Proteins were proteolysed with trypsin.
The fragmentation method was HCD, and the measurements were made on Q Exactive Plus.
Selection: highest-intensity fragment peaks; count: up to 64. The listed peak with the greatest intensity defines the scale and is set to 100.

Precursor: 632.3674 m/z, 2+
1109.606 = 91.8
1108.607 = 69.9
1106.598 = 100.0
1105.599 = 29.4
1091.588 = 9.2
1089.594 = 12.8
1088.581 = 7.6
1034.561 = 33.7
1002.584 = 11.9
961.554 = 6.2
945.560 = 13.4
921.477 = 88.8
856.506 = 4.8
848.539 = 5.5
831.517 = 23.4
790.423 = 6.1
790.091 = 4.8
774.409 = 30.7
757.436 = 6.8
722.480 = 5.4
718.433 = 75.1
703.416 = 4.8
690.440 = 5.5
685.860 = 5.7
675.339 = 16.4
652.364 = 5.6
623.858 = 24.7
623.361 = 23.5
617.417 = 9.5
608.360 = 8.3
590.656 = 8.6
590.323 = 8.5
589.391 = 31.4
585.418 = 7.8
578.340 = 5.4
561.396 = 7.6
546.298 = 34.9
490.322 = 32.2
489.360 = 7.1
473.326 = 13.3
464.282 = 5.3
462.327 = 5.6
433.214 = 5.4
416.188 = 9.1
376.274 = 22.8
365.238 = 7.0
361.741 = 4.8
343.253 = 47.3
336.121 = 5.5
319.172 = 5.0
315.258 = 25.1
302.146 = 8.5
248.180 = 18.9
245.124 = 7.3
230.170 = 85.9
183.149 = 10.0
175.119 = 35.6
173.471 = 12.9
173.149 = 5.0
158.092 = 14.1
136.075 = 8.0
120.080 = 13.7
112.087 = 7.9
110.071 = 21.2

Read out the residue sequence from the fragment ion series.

In neutral form, the 2+ precursor at m/z 632.3674 has a mass of 1262.720 Da.

From a start of water plus a proton (19.018), the y ions read from the C-terminal end:
y1 175.119: +156.101 = R
y3 319.172: +144.053 = a gap that fits G + S (order open)
y4 433.214: +114.042 = N
y5 546.298: +113.084 = L/I
y6 675.339: +129.041 = E
y7 774.409: +99.070 = V
y8 921.477: +147.068 = F
Step from the final y ion to the whole peptide (MH+): 342.25 = L/I with the terminal +229.16

From a start of one proton (1.007), the b ions read from the N-terminal end:
b1 343.253: +342.246 = L/I with the terminal +229.16
b2 490.322: +147.069 = F
b3 589.391: +99.069 = V
b4 718.433: +129.042 = E
b5 831.517: +113.084 = L/I
b6 945.560: +114.043 = N
b7 1002.584: +57.024 = G
Final b -> MH+ less water: 243.13 = a gap that fits R + S (order open)

Across the two ladders, b 1002.584 to the complement of y 175.119: 87.03 = S

Match = [TMT6plex]-LFVELNGSR, mass (calc.) = 1262.719 Da. The ladders do not distinguish L from I.

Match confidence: 99%
Peak assignments: {"immonium R-NH3": 112.087, "immonium F": 120.080, "y_1-NH3": 158.092, "y_1": 175.119, "whole tag": 230.170, "y_2-NH3": 245.124, "y_3-NH3": 302.146, "a_1": 315.258, "y_3": 319.172, "b_1": 343.253, "y_4-NH3": 416.188, "y_4": 433.214, "a_2": 462.327, "b_2": 490.322, "y_5": 546.298, "a_3": 561.396, "b_3": 589.391, "prec-H2O 2+": 623.361, "prec-NH3 2+": 623.858, "y_6": 675.339, "a_4": 690.440, "b_4": 718.433, "y_7": 774.409, "b_5": 831.517, "y_8": 921.477, "b_6": 945.560, "b_7": 1002.584}